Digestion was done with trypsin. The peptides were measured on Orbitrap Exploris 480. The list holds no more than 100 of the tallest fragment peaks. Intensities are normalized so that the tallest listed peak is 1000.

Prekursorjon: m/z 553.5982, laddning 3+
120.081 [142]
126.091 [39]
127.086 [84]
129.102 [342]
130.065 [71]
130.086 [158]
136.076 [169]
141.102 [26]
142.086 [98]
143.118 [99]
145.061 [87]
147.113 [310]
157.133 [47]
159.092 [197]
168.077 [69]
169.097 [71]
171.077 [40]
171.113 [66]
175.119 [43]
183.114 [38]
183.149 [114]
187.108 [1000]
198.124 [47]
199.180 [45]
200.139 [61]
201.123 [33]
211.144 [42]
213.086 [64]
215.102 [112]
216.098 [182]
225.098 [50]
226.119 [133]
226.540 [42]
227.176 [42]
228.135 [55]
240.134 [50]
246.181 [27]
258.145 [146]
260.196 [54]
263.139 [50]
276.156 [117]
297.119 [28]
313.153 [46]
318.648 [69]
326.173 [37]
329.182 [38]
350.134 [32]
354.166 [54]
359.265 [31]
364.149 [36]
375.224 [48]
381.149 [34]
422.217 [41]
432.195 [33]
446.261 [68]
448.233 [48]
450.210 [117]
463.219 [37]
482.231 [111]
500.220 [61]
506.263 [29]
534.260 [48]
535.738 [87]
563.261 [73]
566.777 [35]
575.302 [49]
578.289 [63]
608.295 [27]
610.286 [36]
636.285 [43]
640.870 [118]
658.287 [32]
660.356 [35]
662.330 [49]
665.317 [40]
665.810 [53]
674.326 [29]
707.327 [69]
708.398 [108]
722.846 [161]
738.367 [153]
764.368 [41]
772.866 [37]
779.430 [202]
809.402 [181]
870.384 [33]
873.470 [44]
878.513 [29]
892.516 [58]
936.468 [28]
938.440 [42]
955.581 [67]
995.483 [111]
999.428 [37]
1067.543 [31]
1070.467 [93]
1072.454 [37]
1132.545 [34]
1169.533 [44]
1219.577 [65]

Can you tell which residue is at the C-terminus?
Residue: lysine (K).

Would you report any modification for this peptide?
None.

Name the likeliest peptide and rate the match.
1. DVPQSHWAYEAVEK (99%)

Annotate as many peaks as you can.
129.102  y1-H2O
130.065  y2-NH3²⁺
130.086  y1-NH3
136.076  immonium Y
143.118  int(AV-CO)
147.113  y1
159.092  immonium W
171.113  int(AV)
187.108  a2
198.124  int(PQ-CO)
215.102  b2
216.098  int(QS)
225.098  int(SH)
226.119  int(PQ)
258.145  y2-H2O
276.156  y2
313.153  int(PQS)
364.149  int(AYE)
375.224  y3
446.261  y4
450.210  int(PQSH)
463.219  int(YEAV)
482.231  y12³⁺
566.777  y9²⁺
575.302  y5
610.286  y10²⁺
636.285  int(PQSHW)
665.317  y11-H2O²⁺
665.810  y11-NH3²⁺
674.326  y11²⁺
707.327  int(PQSHWA)
722.846  y12²⁺
738.367  y6
809.402  y7
995.483  y8
1132.545  y9
1219.577  y10